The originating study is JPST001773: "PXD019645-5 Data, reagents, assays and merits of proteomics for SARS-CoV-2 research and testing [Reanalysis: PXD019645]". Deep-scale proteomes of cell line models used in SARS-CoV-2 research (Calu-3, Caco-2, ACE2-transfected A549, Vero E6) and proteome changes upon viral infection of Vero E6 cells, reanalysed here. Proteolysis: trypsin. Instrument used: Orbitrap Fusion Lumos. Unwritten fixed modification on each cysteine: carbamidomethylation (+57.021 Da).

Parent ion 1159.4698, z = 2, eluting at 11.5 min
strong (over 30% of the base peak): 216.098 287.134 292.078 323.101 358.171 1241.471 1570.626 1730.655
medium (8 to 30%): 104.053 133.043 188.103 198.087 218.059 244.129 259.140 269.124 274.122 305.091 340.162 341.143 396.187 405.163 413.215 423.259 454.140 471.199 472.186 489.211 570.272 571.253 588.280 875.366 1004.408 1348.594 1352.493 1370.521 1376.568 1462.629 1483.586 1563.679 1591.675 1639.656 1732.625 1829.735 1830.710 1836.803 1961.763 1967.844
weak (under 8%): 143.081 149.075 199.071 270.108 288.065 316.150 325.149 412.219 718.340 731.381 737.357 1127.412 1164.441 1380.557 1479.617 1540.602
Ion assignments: 323.101 = y3, 454.140 = y4, 1127.412 = y9, 1241.471 = y10, 1370.521 = y11, 1483.586 = y12, 1570.626 = y13, 1730.655 = y14, 1829.735 = y15, 216.098 = b2, 287.134 = b3, 358.171 = b4, 489.211 = b5, 588.280 = b6, 1462.629 = b13, 1591.675 = b14, 305.091 = y3-H2O, 1352.493 = y11-H2O, 198.087 = b2-H2O, 199.071 = b2-NH3, 269.124 = b3-H2O, 270.108 = b3-NH3, 340.162 = b4-H2O, 341.143 = b4-NH3, 471.199 = b5-H2O, 472.186 = b5-NH3, 570.272 = b6-H2O, 571.253 = b6-NH3, 188.103 = a2, 259.140 = a3, 1563.679 = a14, 143.081 = internal-AA, 218.059 = internal-CG, 244.129 = internal-TAA, 274.122 = internal-CL, 292.078 = internal-MC, 405.163 = internal-CLM, 104.053 = immonium M, 133.043 = immonium C(cam)
Peptide call: NTAAMVCSLENRDECLMCGS
P(correct): 99%
Molecular formula: C88H148N28O35S5
Calculated monoisotopic mass: 2316.9265 Da
Precursor error: -0.6 ppm
Cleavages seen: 14 of 19
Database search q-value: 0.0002